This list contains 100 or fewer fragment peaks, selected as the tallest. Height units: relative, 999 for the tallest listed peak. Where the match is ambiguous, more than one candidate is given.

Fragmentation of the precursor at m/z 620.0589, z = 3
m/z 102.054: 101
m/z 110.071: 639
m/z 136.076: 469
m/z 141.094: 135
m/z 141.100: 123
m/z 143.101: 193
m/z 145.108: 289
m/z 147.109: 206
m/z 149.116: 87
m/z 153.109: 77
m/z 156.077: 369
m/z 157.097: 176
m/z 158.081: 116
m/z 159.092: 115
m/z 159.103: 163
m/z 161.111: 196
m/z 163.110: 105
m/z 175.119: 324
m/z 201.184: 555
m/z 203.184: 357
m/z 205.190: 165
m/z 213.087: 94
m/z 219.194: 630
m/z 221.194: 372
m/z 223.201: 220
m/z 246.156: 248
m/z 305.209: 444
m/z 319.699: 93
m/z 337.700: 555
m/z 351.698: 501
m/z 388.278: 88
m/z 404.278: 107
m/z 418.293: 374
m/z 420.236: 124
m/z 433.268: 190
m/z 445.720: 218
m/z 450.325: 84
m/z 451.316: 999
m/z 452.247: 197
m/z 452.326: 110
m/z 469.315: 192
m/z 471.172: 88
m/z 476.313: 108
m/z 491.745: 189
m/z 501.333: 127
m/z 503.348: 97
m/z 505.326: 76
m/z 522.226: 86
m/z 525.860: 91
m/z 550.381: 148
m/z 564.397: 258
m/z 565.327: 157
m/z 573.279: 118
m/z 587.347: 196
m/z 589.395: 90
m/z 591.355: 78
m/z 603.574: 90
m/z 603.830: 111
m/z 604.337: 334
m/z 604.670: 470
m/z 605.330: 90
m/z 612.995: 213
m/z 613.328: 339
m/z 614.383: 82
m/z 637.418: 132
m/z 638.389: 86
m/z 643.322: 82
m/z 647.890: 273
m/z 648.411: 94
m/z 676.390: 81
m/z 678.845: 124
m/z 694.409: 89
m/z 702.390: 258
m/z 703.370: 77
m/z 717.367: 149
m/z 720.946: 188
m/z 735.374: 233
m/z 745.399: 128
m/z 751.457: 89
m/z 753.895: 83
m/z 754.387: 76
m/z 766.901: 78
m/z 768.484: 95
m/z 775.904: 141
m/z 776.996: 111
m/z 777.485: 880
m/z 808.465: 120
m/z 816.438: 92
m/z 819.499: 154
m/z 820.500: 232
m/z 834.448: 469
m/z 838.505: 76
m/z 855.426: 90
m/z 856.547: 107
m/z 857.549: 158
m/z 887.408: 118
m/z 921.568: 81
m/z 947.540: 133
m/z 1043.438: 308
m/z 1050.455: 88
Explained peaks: y(1) 451.316, whole tag 305.209, b(1) 418.293, b(6)++ 647.890, y(2) 564.397, b(3)++ 469.315, y(7)++ 720.946, y(4) 808.465, E immonium 102.054, b(4)++ 525.860, precursor-NH3+++ 614.383, b(2) 505.326
First choice: (itraq8)-LSK(itraq8)IEDIK(itraq8) - 90%
Modified residues: an iTRAQ 8-plex tag on the N-terminus, an iTRAQ 8-plex tag on K3 and an iTRAQ 8-plex tag on K8
Elemental formula: C63[13C]21H148N19[15N]3O23
Theoretical neutral mass: 1857.1703 Da
Share of listed intensity explained: 16%
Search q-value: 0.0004
Protein: phosphoribosylformylglycinamidine synthase (PHATRDRAFT_17772, B7FQE5)
Residues: 745-752
Taxon: Phaeodactylum tricornutum
Neutral mass: 1857.155 Da
Stretches of unproven order: E5-D6

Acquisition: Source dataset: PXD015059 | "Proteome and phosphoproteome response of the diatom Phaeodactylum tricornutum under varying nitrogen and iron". The sample analysed here came from Phaeodactylum tricornutum. Experimental condition: material: cells. The proteins were cleaved with trypsin. Instrument | LTQ Orbitrap Velos.